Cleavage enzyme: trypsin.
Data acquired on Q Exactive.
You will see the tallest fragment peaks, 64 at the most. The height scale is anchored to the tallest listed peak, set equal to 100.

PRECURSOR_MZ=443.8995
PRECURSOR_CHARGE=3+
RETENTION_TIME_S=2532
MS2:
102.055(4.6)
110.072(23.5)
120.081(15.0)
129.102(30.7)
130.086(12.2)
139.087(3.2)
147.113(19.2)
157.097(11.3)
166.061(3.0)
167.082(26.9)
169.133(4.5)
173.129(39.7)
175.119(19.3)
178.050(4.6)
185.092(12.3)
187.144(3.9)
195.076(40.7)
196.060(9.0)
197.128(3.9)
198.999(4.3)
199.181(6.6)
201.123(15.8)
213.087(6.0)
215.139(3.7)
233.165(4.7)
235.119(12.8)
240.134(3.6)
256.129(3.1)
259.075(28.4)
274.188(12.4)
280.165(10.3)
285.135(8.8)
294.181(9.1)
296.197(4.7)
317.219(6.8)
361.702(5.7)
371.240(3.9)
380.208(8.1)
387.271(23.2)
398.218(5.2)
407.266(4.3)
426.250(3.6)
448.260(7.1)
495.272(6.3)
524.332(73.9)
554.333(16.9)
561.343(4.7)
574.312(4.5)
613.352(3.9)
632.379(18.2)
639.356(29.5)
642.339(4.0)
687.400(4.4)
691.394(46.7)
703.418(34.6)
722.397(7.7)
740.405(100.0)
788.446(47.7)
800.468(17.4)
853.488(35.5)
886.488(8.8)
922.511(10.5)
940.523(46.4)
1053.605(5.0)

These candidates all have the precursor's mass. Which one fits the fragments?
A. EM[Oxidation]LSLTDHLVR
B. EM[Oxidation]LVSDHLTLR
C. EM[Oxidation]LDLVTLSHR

The answer is A. Matched b and y fragment ions: 9 for A, 3 for B and 4 for C.

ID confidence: almost certain, 99%
Peak labels: 102.06 (a1) | 110.07 (immonium H) | 173.13 (internal LS-CO) | 175.12 (y1) | 187.14 (internal LT-CO) | 197.13 (internal LT-H2O) | 201.12 (internal LS) | 213.09 (b2-CH4SO) | 215.14 (internal LT) | 259.08 (b2-H2O) | 274.19 (y2) | 361.70 (y6-H2O 2+) | 387.27 (y3) | 524.33 (y4) | 639.36 (y5) | 722.40 (y6-H2O) | 740.41 (y6) | 853.49 (y7) | 922.51 (y8-H2O) | 940.52 (y8) | 1053.61 (y9)
Apparently also in the isolation window: SPAAIMGLK, charge 2, m/z 444.25; its peaks: 147.11 (y1) | 185.09 (b2) | 256.13 (b3) | 317.22 (y3) | 448.26 (y4) | 561.34 (y5) | 632.38 (y6) | 703.42 (y7) | 800.47 (y8)